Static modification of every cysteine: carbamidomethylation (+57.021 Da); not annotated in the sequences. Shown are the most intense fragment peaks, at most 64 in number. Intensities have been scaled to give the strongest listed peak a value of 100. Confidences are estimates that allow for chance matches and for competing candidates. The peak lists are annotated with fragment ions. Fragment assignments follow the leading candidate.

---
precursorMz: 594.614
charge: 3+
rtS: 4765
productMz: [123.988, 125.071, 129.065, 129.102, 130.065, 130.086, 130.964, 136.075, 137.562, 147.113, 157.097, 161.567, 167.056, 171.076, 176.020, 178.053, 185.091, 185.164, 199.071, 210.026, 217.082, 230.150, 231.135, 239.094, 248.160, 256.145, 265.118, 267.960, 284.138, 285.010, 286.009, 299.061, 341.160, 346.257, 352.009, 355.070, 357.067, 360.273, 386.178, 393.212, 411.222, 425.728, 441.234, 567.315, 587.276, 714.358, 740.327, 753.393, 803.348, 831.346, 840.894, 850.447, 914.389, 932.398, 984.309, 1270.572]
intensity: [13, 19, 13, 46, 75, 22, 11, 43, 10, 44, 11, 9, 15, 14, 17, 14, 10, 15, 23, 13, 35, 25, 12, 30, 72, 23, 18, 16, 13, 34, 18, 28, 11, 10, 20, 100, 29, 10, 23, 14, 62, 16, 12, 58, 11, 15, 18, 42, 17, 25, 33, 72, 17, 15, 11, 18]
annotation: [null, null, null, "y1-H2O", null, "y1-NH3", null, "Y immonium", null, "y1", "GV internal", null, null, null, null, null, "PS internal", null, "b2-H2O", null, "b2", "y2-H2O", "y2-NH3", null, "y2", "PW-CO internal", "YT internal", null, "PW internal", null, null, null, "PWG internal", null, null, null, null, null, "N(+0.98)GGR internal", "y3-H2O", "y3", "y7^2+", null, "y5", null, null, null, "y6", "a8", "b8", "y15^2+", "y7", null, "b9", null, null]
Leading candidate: TN(+0.98)GGRPSCTPWGVYTK (prob. 98%)
Mods: deamidation on N2 | Explained intensity: 55% | Backbone bonds with an ion: 9 of 15 | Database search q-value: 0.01 | Precursor neutral mass: 1780.820 Da | Residues whose order the peaks leave open: G3-C8, G12-V13

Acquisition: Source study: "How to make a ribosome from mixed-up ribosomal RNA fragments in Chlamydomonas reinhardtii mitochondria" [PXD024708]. This one is from Chlamydomonas reinhardtii. The study characterises the mitochondrial ribosome of the green alga Chlamydomonas reinhardtii by biochemistry, cryo-EM, cryo-ET and amiRNA knockdowns. Mitoribosomes were isolated from purified mitochondria by sucrose density gradients, and gradient fractions were analysed by nanoLC-MS/MS to identify their protein composition. Only one run is deposited here. Digestion protease: trypsin. Acquired on Q Exactive.